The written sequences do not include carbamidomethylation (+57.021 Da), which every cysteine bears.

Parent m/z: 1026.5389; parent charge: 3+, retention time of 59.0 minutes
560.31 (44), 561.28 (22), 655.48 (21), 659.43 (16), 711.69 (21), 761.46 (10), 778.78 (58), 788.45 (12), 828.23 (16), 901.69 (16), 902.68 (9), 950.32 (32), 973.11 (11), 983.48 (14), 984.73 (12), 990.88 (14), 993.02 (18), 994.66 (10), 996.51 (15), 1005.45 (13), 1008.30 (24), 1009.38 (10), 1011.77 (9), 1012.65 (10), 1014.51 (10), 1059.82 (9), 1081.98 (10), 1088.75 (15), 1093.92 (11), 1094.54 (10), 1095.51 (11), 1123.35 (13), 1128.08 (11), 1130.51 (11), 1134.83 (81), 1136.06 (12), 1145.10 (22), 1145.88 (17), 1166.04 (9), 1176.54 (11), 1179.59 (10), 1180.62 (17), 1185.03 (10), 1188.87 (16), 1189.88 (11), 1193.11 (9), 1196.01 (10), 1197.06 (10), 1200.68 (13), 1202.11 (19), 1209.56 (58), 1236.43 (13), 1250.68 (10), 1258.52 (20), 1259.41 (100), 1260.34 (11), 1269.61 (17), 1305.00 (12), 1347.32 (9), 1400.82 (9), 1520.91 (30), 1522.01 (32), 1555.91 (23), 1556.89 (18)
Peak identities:
y_5	560.31
y_6 +V	659.43
y_7 +E	788.45
y_8 +I	901.69
y_11 +GIE	1200.68
y_14 +PEE	1555.91
y_14++	778.78
y_15++ +V	828.23
y_23++	1269.61
b_11	1180.62
b_12++ +E	655.48
b_14 +IV	1522.01
b_14++	761.46
b_20++	1088.75
b_21++ +I	1145.10
b_22++ +E	1209.56
b_23++ +V	1259.41
y_9-H2O	1012.65
y_5 isotope	561.28
y_8 isotope	902.68
y_14 isotope	1556.89
Candidates, best first:
1. LVLN(+0.98)VGYSHPVEIVPEEGIEIEVPSQTK at M+1 - 0.90
Elemental formula: C139H222N32O46; Calculated mass: 3075.6016 Da; Share of listed intensity explained: 46%; Bond coverage: 10 of 27; From protein: Large ribosomal subunit protein uL6 (rplF, P46898); Neutral mass: 3076.595 Da (M+1 peak)

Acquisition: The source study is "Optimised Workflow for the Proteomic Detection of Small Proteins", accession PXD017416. The sample originates from Bacillus subtilis subsp. subtilis str. 168. Conditions of this sample: strain: 168 trp+; material: cells (intracellular proteins); extract: Arg-C digest; method: LTQ Orbitrap Elite, CID. Fragmentation was carried out by CID. Fragment m/z values are accurate only to about 0.5.